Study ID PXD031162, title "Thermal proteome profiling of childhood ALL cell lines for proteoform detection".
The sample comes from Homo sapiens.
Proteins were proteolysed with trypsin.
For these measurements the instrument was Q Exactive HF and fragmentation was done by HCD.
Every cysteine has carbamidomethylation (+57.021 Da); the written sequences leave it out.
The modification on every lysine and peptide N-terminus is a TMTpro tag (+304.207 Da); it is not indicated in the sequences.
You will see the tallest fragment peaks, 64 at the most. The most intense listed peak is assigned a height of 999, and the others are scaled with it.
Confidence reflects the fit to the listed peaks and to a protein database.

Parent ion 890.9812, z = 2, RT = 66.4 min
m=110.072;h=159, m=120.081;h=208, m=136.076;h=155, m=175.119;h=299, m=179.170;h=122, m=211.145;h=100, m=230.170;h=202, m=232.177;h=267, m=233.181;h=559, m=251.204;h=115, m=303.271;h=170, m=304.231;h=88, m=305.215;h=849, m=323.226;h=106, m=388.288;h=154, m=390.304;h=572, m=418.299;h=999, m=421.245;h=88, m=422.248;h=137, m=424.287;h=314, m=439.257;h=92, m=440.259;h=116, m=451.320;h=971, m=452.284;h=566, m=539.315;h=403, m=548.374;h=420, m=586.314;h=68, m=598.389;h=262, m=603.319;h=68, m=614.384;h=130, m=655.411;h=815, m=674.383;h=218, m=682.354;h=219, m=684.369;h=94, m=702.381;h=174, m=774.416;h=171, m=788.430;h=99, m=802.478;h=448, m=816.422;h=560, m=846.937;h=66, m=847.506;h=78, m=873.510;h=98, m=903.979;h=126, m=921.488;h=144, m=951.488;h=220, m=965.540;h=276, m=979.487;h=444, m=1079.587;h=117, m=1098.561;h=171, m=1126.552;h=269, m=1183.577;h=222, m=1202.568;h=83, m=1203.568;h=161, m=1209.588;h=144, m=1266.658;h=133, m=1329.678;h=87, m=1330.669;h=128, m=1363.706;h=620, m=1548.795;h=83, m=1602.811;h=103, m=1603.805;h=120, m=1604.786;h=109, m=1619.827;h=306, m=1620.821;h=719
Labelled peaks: 451.320 y1+ +K; 598.389 y2+ +F; 655.411 y3+ +G; 802.478 y4+ +F; 965.540 y5+ +Y; 1079.587 y6+ +N; 1329.678 y8+ +SY; 452.284 b1+ +F; 539.315 b2+ +S; 702.381 b3+ +Y; 816.422 b4+ +N; 979.487 b5+ +Y; 1126.552 b6+ +F; 1183.577 b7+ +G; 684.369 b3-H2O+; 424.287 a1+; 674.383 a3+; 788.430 a4+; 951.488 a5+; 1098.561 a6+; 120.081 imm. F; 136.076 imm. Y; 305.215 whole tag
Suggested sequence: FSYNYFGFK
Certainty: confident
PTMs: only the fixed ones
Formula: C76[13C]14H123N13[15N]4O20
Precursor error: -0.2 ppm
Bonds covered: 8 of 8
Source protein: Ribonucleoside-diphosphate reductase large subunit (RRM1, P23921)
Position in protein: 141-149
Organism: Homo sapiens
Specificity: one end was not made by the enzyme